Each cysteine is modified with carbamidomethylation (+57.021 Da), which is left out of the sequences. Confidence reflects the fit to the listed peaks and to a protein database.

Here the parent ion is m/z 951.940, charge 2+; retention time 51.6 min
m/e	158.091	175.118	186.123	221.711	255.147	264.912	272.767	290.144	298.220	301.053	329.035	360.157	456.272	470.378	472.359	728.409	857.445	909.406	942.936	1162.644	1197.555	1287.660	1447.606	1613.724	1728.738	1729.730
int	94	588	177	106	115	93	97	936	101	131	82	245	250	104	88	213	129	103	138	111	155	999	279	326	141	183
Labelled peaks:
m/z 175.118: y1 +R
m/z 290.144: y2 +D
m/z 1447.606: y14
m/z 456.272: b3 +WLR
m/z 1197.555: b11
m/z 1613.724: b15
m/z 1728.738: b16 +D
m/z 158.091: y1-NH3
m/z 942.936: parent-H2O^2
m/z 1729.730: b16+i
Proposed peptide: WLRPSEGGANELGMDDR
Confidence: good
PTMs: none; Bond coverage: 4 of 16; From protein: Uncharacterized protein (NITMOv2_2883, A0A0K2GEK4); Residues whose order the peaks leave open: W1-R3, P4-E11, L12-D15

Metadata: This one is from Nitrospira moscoviensis. Proteins were cut into peptides with trypsin. Measurements were performed with Q Exactive as the instrument.